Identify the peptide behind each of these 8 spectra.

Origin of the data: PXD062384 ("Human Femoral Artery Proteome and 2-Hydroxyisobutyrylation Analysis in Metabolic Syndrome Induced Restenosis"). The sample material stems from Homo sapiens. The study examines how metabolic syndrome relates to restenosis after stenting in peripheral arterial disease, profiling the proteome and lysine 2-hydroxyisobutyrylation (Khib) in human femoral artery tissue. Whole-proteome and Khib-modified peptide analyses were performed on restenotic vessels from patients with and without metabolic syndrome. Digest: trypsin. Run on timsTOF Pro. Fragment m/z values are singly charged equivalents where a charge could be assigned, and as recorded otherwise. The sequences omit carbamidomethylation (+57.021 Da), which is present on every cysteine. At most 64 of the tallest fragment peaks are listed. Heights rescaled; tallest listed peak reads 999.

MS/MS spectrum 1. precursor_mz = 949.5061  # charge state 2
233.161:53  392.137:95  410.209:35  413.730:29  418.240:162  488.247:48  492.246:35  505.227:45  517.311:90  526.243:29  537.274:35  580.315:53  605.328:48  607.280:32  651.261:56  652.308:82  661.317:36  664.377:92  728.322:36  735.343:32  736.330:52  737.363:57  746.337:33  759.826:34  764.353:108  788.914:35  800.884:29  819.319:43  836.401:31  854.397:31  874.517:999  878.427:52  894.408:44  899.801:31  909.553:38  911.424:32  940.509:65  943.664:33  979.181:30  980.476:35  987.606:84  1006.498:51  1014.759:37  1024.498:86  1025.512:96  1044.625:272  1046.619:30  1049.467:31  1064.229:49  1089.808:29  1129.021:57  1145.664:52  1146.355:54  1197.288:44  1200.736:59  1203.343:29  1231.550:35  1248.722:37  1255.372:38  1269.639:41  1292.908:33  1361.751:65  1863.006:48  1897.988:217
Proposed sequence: FIFEDTTGLPLFVGSVR
Assignment confidence: secure, 99%
Next best: nothing close
PTMs: none | Error: -0.5 ppm | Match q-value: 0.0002 | Precursor neutral mass: 1896.998 Da
Fragment annotation: 418.240: y4+, 517.311: y5+ +V, 664.377: y6+ +F, 874.517: y8+ +PL, 987.606: y9+ +L, 1044.625: y10+ +G, 1145.664: y11+ +T, 1361.751: y13+ +DT, 537.274: b4+, 652.308: b5+ +D, 854.397: b7+ +TT, 911.424: b8+ +G, 1024.498: b9+ +L, 735.343: b6-H2O+, 1006.498: b9-H2O+, 233.161: a2+, 940.509: precursor-H2O++

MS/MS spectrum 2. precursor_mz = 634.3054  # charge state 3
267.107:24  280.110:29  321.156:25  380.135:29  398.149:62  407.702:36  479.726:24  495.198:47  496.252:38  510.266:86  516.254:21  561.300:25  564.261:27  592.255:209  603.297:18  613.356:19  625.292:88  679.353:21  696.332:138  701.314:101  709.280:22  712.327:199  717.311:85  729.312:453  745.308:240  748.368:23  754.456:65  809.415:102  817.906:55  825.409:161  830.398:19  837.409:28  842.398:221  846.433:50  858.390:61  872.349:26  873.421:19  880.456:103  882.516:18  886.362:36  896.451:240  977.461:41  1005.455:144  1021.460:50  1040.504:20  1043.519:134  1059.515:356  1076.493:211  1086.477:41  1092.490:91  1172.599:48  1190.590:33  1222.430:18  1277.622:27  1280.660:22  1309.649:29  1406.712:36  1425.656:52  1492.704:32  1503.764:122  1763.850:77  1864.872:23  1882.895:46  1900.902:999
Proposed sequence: HEMPPHIYAISESAYR
Assignment confidence: probable, 90%
Next best: nothing close
PTMs: none | Error: +0.3 ppm | Precursor neutral mass: 1899.894 Da
Fragment annotation: 496.252: y4+, 625.292: y5+ +E, 712.327: y6+ +S, 825.409: y7+ +I, 896.451: y8+ +A, 1059.515: y9+ +Y, 1172.599: y10+ +I, 1309.649: y11+ +H, 1406.712: y12+ +P, 1503.764: y13+ +P, 817.906: y14++ +M, 1763.850: y15+ +E, 267.107: b2+ +HE, 398.149: b3+ +M, 495.198: b4+ +P, 592.255: b5+ +P, 729.312: b6+ +H, 842.398: b7+ +I, 1005.455: b8+ +Y, 1076.493: b9+ +A, 1492.704: b13+, 321.156: y2-NH3+, 873.421: y15-H2O++, 380.135: b3-H2O+, 564.261: a5+, 977.461: a8+, 1900.902: precursor+, 679.353: int PPHIYA

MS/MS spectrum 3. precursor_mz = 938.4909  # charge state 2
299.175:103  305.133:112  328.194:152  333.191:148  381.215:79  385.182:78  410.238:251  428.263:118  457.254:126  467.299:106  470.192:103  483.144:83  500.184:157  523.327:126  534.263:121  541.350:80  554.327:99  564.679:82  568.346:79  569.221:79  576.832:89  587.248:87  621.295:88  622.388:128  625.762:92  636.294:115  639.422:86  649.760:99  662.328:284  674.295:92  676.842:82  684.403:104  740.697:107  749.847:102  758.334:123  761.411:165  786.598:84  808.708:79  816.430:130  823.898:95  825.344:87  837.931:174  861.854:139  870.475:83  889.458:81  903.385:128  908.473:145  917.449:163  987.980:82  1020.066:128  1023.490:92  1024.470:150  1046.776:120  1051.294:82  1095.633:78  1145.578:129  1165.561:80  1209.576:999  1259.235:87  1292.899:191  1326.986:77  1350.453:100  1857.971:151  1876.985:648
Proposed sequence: VIGQGLVWDFVQSNWK
Assignment confidence: probable, 90%
Next best: nothing close
PTMs: none | Error: -0.4 ppm | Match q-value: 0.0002 | Precursor neutral mass: 1874.967 Da
Fragment annotation: 333.191: y2+ +WK, 534.263: y4+ +SN, 662.328: y5+ +Q, 908.473: y7+ +FV, 1023.490: y8+ +D, 1209.576: y9+ +W, 568.346: b6+, 823.898: y14-NH3++, 381.215: b4-NH3+

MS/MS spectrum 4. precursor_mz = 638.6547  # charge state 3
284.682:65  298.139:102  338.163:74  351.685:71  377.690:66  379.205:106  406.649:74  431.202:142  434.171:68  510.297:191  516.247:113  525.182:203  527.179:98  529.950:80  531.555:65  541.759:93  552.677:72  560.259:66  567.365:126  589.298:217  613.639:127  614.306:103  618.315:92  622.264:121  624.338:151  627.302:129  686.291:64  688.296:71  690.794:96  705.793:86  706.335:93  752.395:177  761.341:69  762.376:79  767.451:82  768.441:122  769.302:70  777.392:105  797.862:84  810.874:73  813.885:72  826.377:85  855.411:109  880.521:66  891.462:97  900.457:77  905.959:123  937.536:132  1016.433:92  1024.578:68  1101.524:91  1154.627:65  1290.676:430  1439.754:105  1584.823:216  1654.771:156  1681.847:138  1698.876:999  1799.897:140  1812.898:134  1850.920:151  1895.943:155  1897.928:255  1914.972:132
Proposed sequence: NTNFFHESGLEAHVALK
Assignment confidence: secure, 99%
Next best: nothing close
PTMs: none | Error: -0.5 ppm | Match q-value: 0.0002 | Precursor neutral mass: 1912.942 Da
Fragment annotation: 567.365: y5+, 767.451: y7+ +EA, 880.521: y8+ +L, 937.536: y9+ +G, 1024.578: y10+ +S, 1290.676: y12+ +HE, 1584.823: y14+ +FF, 1698.876: y15+ +N, 1799.897: y16+ +T, 900.457: y16++, 761.341: b6+, 1654.771: b15+, 1681.847: y15-NH3+, 891.462: y16-H2O++, 1016.433: b9-H2O+

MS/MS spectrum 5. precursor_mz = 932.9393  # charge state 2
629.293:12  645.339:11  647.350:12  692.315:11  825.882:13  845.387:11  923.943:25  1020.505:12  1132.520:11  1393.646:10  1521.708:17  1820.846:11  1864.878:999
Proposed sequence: TLEQCNVCSKPIMER
Assignment confidence: probable, 90%
Next best: nothing close
PTMs: only the fixed ones | Error: -0.0 ppm | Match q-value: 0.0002 | Precursor neutral mass: 1863.864 Da
Fragment annotation: 645.339: y5+, 1020.505: y8+ +CSK, 1393.646: y11+ +CNV, 1521.708: y12+ +Q, 825.882: y13++ +E, 845.387: b7+, 923.943: precursor-H2O++, 1864.878: precursor+

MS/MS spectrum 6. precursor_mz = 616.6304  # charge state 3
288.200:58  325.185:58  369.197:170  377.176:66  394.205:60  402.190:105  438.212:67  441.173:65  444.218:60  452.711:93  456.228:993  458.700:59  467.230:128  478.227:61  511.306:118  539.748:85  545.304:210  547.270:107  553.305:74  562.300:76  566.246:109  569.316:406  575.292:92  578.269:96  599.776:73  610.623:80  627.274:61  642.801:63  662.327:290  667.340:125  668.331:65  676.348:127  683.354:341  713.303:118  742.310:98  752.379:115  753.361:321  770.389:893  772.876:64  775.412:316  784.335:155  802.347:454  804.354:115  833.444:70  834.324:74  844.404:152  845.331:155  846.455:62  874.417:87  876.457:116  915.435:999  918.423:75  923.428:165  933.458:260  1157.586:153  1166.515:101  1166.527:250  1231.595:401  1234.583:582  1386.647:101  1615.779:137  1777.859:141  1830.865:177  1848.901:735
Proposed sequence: ASFNHSSALYSNLSGHR
Assignment confidence: probable, 90%
Next best: nothing close
PTMs: none | Error: -0.9 ppm | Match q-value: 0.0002 | Precursor neutral mass: 1846.869 Da
Fragment annotation: 369.197: y3+ +GHR, 456.228: y4+ +S, 569.316: y5+ +L, 683.354: y6+ +N, 770.389: y7+ +S, 933.458: y8+ +Y, 467.230: y8++, 802.347: b8+, 915.435: b9+ +L, 539.748: b10++ +Y, 752.379: y7-H2O+, 753.361: y7-NH3+, 713.303: b7-H2O+, 784.335: b8-H2O+, 610.623: precursor-H2O+++, 478.227: int LYSN

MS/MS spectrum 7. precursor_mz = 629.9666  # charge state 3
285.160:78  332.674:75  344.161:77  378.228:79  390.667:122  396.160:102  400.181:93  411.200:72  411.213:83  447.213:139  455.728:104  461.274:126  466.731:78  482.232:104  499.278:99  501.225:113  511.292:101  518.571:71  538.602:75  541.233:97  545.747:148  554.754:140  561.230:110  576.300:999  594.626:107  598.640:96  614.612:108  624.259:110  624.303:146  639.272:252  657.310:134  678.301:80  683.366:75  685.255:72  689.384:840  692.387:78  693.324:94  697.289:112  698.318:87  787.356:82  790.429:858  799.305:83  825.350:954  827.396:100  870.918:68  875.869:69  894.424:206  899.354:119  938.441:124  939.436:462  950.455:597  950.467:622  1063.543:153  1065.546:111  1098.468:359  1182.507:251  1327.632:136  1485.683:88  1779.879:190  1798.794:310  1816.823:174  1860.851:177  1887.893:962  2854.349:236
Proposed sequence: KDHEEWICTIN[Deamidated]NISK
Assignment confidence: probable, 95%
Next best: nothing close
PTMs: deamidation on N11 | Error: -2.8 ppm | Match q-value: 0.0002 | Precursor neutral mass: 1886.878 Da
Fragment annotation: 461.274: y4+, 576.300: y5+ +N[Deamidated], 689.384: y6+ +I, 790.429: y7+ +T, 950.467: y8+ +C, 1063.543: y9+ +I, 639.272: b5+, 825.350: b6+ +W, 938.441: b7+ +I, 1098.468: b8+ +C, 466.731: y8-H2O++, 541.233: b8-NH3++, 1182.507: b9-NH3+, 624.303: precursor-NH3+++, 1887.893: precursor+

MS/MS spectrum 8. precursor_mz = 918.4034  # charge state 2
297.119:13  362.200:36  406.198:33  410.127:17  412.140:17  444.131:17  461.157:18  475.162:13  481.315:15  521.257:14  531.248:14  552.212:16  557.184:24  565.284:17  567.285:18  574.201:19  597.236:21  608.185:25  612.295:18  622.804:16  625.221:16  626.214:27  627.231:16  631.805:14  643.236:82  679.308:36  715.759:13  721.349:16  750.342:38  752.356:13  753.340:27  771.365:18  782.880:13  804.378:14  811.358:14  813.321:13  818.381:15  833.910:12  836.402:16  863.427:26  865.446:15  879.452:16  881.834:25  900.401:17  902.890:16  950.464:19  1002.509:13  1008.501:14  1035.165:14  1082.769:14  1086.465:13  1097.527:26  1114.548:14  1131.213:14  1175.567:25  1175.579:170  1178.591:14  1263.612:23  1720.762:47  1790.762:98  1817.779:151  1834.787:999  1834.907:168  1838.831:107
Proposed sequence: EANN[Deamidated]GSSPAGSLADAMSQK
Assignment confidence: probable, 85%
Next best: nothing close
PTMs: deamidation on N4 | Error: -4.4 ppm | Precursor neutral mass: 1834.792 Da
Fragment annotation: 362.200: y3+ +SQK, 679.308: y6+ +DAM, 750.342: y7+ +A, 863.427: y8+ +L, 950.464: y9+ +S, 1175.567: y12+ +PAG, 631.805: y13++ +S, 574.201: b6+, 1086.465: b12+, 531.248: y11-NH3++, 622.804: y13-H2O++, 297.119: b3-H2O+, 412.140: b4-H2O+, 557.184: b6-NH3+, 643.236: b7-H2O+